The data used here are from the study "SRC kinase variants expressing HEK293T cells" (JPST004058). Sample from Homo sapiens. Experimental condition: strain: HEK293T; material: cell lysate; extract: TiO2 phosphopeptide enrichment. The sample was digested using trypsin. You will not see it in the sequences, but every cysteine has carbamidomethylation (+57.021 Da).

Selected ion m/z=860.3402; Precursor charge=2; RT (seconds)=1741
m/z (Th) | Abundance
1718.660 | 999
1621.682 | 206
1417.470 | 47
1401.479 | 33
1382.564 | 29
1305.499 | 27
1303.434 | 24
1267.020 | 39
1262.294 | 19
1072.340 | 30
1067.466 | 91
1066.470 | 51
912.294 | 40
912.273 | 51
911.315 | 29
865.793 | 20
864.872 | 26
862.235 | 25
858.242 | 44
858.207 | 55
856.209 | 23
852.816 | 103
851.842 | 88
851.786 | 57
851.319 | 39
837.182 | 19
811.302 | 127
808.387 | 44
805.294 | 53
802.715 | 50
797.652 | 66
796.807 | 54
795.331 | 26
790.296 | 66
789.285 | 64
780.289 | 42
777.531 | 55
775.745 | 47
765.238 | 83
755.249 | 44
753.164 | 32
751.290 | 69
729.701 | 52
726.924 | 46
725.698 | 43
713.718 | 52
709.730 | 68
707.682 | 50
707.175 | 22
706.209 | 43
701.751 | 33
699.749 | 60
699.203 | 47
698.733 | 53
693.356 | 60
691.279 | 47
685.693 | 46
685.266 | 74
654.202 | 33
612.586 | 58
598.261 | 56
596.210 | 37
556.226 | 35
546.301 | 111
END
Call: IES[Phospho]DEEEDFENVGK (90%)
Modified residues: phosphorylation on S3 | Molecular formula: C68H103N16O34P | Monoisotopic mass: 1718.6560 Da | Mass error: +5.7 ppm | Explained intensity: 13% | Bonds covered: 6 of 13 | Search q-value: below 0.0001 | From protein: Remodeling and spacing factor 1 (RSF1, Q96T23) | Taxon: Homo sapiens | Observed mass: 1718.666 Da
Assigned peaks:
* 556.226 = b5-H3PO4
* 598.261 = y10++
* 654.202 = b5
* 685.266 = b6-H3PO4
* 693.356 = y6
* 765.238 = b6-H2O
* 808.387 = y7
* 912.294 = b7
* 1066.470 = y9
* 1303.434 = b10
* 1417.470 = b11